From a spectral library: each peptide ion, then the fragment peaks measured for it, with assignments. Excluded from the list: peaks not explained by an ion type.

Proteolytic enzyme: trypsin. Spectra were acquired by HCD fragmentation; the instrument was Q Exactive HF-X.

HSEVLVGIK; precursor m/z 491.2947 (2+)
102.057=22 = immonium E
110.073=100 = immonium H
129.104=37 = y1-H2O
130.088=34 = y1-NH3
147.115=44 = y1
217.085=4 = SE internal
225.101=14 = b2
260.200=5 = y2
317.222=14 = y3
416.295=5 = y4
453.215=8 = b4
482.292=24 = parent-H2O 2+
548.287=5 = b5-H2O
566.299=13 = b5
704.384=6 = b7-H2O
722.393=16 = b7
844.522=21 = y8
Estimated confidence: 0.99

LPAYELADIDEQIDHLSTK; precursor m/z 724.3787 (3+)
102.057=43 = immonium E
129.104=46 = y1-H2O
136.077=40 = immonium Y
147.114=28 = y1
183.151=56 = a2
211.147=65 = b2
282.184=36 = b3
332.164=36 = PAY internal
335.196=46 = y3
364.155=32 = AYE internal
448.282=27 = y4
461.207=45 = PAYE internal
574.295=51 = b5
585.345=48 = y5
645.332=23 = PAYELA internal
686.680=100 = y18 3+
700.371=72 = y6
707.356=25 = y12 2+
742.874=48 = y13 2+
799.418=46 = y14 2+
813.455=47 = y7
863.940=35 = y15 2+
873.444=54 = b8
941.516=34 = y8
945.475=66 = y16 2+
980.994=43 = y17 2+
1070.562=31 = y9
1185.585=59 = y10
1413.701=23 = y12
1484.735=27 = y13
Estimated confidence: 0.99

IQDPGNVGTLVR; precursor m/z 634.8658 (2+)
101.073=3 = immonium Q
175.121=11 = y1
214.159=3 = a2
225.126=12 = b2-NH3
242.153=28 = b2
269.129=5 = PGN internal
340.156=5 = b3-NH3
357.181=25 = b3
368.200=3 = PGNV internal
384.158=3 = DPGN internal
456.773=15 = y9 2+
514.288=4 = y10 2+
545.347=21 = y5
569.313=5 = y11-H2O 2+
644.416=8 = y6
758.468=4 = y7
815.487=8 = y8
912.536=100 = y9
1027.564=40 = y10
1138.605=4 = y11-NH3
Estimated confidence: 0.90